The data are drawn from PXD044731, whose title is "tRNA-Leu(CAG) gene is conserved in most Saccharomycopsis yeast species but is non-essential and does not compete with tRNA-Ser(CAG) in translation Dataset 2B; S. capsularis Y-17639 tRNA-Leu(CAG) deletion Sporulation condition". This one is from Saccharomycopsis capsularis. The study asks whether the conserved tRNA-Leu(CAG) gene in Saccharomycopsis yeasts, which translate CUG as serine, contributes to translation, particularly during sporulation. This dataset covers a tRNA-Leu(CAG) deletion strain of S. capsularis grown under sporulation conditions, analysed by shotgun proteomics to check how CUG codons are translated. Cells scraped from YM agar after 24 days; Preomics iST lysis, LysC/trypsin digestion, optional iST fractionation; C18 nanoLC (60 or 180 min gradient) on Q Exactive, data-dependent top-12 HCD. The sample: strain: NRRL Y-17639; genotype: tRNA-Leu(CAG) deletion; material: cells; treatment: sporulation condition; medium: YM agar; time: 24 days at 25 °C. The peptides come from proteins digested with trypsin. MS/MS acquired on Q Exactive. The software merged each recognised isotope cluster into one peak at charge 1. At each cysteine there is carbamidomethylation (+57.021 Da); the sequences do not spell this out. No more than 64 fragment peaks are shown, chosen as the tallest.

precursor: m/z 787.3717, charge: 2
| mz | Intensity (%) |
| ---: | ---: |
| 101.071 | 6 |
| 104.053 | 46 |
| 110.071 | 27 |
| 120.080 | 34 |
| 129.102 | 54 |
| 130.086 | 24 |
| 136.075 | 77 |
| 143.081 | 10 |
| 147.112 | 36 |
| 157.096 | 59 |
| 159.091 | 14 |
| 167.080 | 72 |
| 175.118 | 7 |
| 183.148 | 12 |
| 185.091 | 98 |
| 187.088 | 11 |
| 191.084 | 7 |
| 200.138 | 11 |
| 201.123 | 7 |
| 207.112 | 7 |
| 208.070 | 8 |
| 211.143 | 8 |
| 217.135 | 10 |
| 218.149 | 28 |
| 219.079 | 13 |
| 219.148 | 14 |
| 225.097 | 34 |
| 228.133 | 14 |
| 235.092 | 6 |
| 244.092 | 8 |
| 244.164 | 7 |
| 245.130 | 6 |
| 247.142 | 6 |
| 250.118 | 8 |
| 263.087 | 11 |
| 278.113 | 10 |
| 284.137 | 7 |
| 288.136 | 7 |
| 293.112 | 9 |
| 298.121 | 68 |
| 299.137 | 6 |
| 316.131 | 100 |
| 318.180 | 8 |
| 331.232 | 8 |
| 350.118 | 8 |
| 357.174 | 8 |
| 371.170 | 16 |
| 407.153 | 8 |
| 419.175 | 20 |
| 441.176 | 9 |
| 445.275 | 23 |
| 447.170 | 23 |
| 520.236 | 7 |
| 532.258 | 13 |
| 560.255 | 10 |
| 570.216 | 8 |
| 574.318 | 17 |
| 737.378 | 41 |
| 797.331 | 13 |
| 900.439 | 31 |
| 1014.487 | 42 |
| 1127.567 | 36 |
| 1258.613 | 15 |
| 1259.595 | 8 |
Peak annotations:
ion	m/z
y(1)	147.112
y(2)	218.149
y(3)	331.232
y(4)	445.275
y(5)	574.318
y(6)	737.378
y(7)	900.439
y(8)	1014.487
y(9)	1127.567
y(10)	1258.613
b(2)	185.091
b(3)	316.131
b(4)	447.170
b(5)	560.255
y(1)-H2O	129.102
y(1)-NH3	130.086
y(2)-H2O	200.138
y(2)-NH3	201.123
b(2)-H2O	167.080
b(3)-H2O	298.121
a(2)	157.096
a(3)	288.136
a(4)	419.175
a(5)	532.258
internal SM-CO	191.084
internal ML-CO	217.135
internal SM	219.079
internal LN	228.133
internal MM-CO	235.092
internal EN	244.092
internal ML	245.130
internal NY-CO	250.118
internal MM	263.087
internal NY	278.113
internal YE	293.112
internal SMM	350.118
internal ENL	357.174
internal YEN	407.153
internal NYY	441.176
internal YENL	520.236
internal NYYE	570.216
immonium M	104.053
immonium Y	136.075
Leading candidate: PSMMLNYYENLAK [almost certain]
Modifications: none
Precursor mass error: -1.8 ppm
Cleavages seen: 11 of 12
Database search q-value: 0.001
Stretches of unproven order: P1-S2